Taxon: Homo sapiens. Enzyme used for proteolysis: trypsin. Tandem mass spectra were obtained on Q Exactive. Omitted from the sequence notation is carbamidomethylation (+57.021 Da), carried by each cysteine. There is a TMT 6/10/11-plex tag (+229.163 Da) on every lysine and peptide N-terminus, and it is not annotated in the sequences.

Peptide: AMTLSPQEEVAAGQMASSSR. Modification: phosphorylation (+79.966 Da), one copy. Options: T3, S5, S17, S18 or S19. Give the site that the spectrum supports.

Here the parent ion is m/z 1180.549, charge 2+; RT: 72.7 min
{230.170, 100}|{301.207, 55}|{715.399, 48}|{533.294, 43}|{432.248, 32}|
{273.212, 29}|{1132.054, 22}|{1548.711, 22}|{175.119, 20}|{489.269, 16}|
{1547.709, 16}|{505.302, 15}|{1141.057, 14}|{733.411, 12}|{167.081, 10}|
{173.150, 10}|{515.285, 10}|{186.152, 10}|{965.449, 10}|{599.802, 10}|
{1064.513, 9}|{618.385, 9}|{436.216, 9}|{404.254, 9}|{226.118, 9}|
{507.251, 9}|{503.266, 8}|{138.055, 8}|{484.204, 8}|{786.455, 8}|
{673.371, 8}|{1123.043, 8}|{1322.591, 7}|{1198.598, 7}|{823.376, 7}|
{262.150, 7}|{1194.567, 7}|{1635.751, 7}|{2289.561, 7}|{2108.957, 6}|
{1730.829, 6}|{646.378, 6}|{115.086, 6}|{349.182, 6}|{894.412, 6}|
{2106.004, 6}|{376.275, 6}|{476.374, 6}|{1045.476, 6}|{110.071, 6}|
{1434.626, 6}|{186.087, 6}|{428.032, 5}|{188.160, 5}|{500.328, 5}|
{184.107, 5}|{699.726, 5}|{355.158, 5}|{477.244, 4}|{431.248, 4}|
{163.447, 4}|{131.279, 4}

The signal assigned to b3 at 533.294 and b4 at 646.378 is compatible with S5 and not with T3. For y10 at 965.449, y11 at 1064.513 and y15 at 1547.709, S5 gives a match and placement on S17 gives none. Looking at y10 at 965.449, y11 at 1064.513 and y15 at 1547.709, the match is with S5, not with S18. The modification is placed on S5, which gives AMTLS[Phospho]PQEEVAAGQMASSSR.

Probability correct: 99%
Peak assignments: 175.119 (y1), 262.150 (y2), 349.182 (y3), 436.216 (y4), 507.251 (y5), 823.376 (y8), 894.412 (y9), 965.449 (y10), 1064.513 (y11), 1322.591 (y13), 1547.709 (y15), 301.207 (b1), 432.248 (b2), 533.294 (b3), 646.378 (b4), 515.285 (b3-H2O), 715.399 (b5-H3PO4), 1198.598 (b9-H3PO4), 273.212 (a1), 404.254 (a2), 505.302 (a3), 618.385 (a4), 186.087 (int. GQ), 226.118 (int. PQ), 355.158 (int. PQE), 484.204 (int. PQEE), 230.170 (whole tag), 1548.711 (y15+i)